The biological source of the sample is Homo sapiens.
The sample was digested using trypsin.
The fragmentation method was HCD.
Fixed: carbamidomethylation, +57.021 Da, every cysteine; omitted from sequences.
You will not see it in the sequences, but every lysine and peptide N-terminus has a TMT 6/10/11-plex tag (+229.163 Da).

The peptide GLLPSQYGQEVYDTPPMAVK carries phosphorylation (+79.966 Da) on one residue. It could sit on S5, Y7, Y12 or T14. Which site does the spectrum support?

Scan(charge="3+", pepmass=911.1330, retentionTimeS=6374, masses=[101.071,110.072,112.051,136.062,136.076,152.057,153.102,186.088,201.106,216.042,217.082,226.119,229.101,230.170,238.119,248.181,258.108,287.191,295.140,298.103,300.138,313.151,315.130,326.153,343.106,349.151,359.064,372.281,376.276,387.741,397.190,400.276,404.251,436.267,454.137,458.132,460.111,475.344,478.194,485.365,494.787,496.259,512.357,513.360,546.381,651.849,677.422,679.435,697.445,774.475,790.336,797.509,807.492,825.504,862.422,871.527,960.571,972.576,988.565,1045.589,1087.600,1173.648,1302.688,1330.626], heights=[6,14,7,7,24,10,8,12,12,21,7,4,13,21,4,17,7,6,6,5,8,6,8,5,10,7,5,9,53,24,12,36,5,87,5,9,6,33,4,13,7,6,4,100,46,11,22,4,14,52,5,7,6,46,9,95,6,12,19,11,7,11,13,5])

The site is Y12, that is, GLLPSQYGQEVY(ph)DTPPMAVK. y7 at 972.576 and y8 at 1087.600: consistent with Y12, not with T14. b7 at 988.565, b8 at 1045.589 and b10 at 1302.688 can be matched with the modification on Y12, but not with it on Y7. The fragment evidence, b5 at 697.445, b6 at 825.504 and b7 at 988.565, agrees with Y12 but not with S5.

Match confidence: 99%
Peak identities: 101.071 = immonium Q | 136.076 = immonium Y | 186.088 = internal-GQ | 201.106 = internal-PM-CO | 216.042 = immonium Y(ph) | 217.082 = internal-DT | 229.101 = internal-PM | 230.170 = intact tag | 258.108 = internal-QE | 287.191 = b1 | 295.140 = internal-PSQ-H2O | 300.138 = internal-PMA | 313.151 = internal-PSQ | 315.130 = internal-GQE | 326.153 = internal-PPM | 343.106 = internal-VY(ph) | 349.151 = internal-QYG | 359.064 = internal-Y(ph)D | 372.281 = a2 | 376.276 = y1 | 387.741 = y5²⁺ | 397.190 = internal-PPMA | 400.276 = b2 | 436.267 = y6²⁺ | 458.132 = internal-VY(ph)D | 460.111 = internal-Y(ph)DT | 475.344 = y2 | 478.194 = internal-YGQE | 485.365 = a3 | 496.259 = internal-PPMAV | 513.360 = b3 | 546.381 = y3 | 677.422 = y4 | 679.435 = b5-H2O | 697.445 = b5 | 774.475 = y5 | 797.509 = a6 | 807.492 = b6-H2O | 825.504 = b6 | 871.527 = y6 | 960.571 = a7 | 972.576 = y7 | 988.565 = b7 | 1045.589 = b8 | 1087.600 = y8 | 1173.648 = b9 | 1302.688 = b10 | 1330.626 = y9